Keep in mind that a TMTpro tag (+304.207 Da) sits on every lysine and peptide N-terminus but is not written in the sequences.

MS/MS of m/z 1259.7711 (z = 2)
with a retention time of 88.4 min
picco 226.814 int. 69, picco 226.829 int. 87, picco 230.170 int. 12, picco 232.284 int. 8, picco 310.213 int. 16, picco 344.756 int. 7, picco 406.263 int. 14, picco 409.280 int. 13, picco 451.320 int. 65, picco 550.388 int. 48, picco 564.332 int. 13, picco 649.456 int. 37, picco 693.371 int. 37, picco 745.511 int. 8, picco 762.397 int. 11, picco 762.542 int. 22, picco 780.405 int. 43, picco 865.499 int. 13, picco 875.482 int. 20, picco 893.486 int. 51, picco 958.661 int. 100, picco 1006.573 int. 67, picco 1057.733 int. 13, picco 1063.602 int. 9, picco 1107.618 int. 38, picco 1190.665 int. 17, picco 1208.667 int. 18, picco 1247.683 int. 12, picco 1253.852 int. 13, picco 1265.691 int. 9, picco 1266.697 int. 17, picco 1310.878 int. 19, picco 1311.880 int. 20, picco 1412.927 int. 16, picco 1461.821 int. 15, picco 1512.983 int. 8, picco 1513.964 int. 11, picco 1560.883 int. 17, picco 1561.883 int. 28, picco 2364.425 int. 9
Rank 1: TSAESILTTGPVVPVIVVK - confident
Molecular formula: C103[13C]14H202N22[15N]4O33
Theoretical neutral mass: 2517.5279 Da
Matched intensity: 77%
Bonds covered: 15 of 18
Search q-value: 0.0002
Precursor neutral mass: 2517.528 Da
Peak identities:
- PVI internal, 310.213
- b1+, 406.263
- VPVI internal, 409.280
- y1+, 451.320
- y2+, 550.388
- b3+, 564.332
- y3+, 649.456
- b4+, 693.371
- y4-NH3+, 745.511
- b5-H2O+, 762.397
- y4+, 762.542
- b5+, 780.405
- a6+, 865.499
- b6-H2O+, 875.482
- b6+, 893.486
- y6+, 958.661
- b7+, 1006.573
- y7+, 1057.733
- b8+, 1107.618
- b9-H2O+, 1190.665
- b9+, 1208.667
- b10-H2O+, 1247.683
- y9+, 1253.852
- b10+, 1265.691
- y10+, 1310.878
- y10+ iso1, 1311.880
- b12+, 1461.821
- y12+, 1512.983
- b13+, 1560.883
- b13+ iso1, 1561.883

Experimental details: Proteins were digested with trypsin. MS/MS acquired on Orbitrap Fusion Lumos.